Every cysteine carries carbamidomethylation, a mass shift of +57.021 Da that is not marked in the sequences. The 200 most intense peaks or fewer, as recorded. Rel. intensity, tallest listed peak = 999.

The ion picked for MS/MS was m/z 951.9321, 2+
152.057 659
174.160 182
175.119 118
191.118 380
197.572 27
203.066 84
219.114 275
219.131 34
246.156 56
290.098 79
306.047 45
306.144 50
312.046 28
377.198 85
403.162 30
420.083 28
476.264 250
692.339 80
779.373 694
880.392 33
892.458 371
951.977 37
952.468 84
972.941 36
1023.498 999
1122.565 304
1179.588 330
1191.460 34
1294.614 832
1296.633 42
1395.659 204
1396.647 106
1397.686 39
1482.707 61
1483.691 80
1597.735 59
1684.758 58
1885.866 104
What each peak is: 1023.498 -> y9, 1294.614 -> y12, 779.373 -> y7, 191.118 -> a2, 892.458 -> y8, 1179.588 -> y11, 1122.565 -> y10, 219.114 -> b2, 476.264 -> y4, 1395.659 -> y13, 175.119 -> y1, 377.198 -> y3, 203.066 -> internal SD, 692.339 -> y6, 290.098 -> internal SDS, 1482.707 -> y14, 1597.735 -> y15, 1684.758 -> y16, 246.156 -> y2, 306.144 -> b3, 403.162 -> b4-H2O
Possible sequences:
- AFSDSTN[Deamidated]GVMISTDVMAR (0.99)
Molecular formula: C78H127N21O30S2 | Precursor error: -0.1 ppm | Explained intensity: 77% | Bonds covered: 15 of 17 | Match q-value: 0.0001

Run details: The origin of the sample is Caenorhabditis elegans. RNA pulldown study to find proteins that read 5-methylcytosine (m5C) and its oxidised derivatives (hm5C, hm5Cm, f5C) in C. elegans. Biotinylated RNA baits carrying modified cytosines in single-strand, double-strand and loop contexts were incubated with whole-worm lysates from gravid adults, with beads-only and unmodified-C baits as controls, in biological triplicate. Conditions of this sample: material: whole worm lysate, RNA bait pulldown; time: gravid adult; medium: NGM plates with E. coli HB101. Cleaved with trypsin. Run on Q Exactive. The software merged each recognised isotope cluster into one peak at charge 1.